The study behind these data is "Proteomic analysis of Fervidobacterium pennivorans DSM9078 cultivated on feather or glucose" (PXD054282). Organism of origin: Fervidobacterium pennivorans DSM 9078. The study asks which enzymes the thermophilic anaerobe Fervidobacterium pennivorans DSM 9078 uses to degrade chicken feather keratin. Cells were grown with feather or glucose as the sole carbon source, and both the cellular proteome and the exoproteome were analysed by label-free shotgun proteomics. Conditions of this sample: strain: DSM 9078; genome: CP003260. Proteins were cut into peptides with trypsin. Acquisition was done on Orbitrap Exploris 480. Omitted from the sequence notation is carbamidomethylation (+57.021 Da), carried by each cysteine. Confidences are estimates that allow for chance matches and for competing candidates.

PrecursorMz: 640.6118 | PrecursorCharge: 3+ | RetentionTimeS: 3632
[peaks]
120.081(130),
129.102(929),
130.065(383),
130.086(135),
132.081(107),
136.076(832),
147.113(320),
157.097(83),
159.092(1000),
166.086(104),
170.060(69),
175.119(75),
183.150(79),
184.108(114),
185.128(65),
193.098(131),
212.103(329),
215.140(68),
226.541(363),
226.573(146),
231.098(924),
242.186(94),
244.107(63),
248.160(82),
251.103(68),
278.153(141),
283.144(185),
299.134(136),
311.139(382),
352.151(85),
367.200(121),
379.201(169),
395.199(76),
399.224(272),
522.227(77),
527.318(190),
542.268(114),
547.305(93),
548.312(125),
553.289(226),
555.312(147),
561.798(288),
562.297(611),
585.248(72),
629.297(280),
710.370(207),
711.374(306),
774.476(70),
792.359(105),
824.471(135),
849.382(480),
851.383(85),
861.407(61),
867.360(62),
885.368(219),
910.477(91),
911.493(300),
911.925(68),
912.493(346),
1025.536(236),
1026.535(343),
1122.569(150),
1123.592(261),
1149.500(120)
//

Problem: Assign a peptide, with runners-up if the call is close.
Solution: VM(+15.99)NHSWGGWGYSYTMK, near certain

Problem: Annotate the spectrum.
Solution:
* 147.113 = y1
* 278.153 = y2
* 379.201 = y3
* 542.268 = y4
* 629.297 = y5
* 792.359 = y6
* 849.382 = y7
* 1149.500 = y10
* 585.248 = b5
* 885.368 = b8
* 129.102 = y1-H2O
* 130.086 = y1-NH3
* 867.360 = b8-H2O
* 352.151 = internal SYT
* 136.076 = imm(Y)
* 159.092 = imm(W)

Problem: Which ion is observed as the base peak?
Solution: m/z 159.092, ion imm(W), the immonium ion of tryptophan.

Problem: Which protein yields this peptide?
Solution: Fervidolysin (fls, Q93LQ6), residues 291 to 306 (other genes whose proteins hold it: 3).

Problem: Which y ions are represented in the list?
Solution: y1, y2, y3, y4, y5, y6, y7 and y10.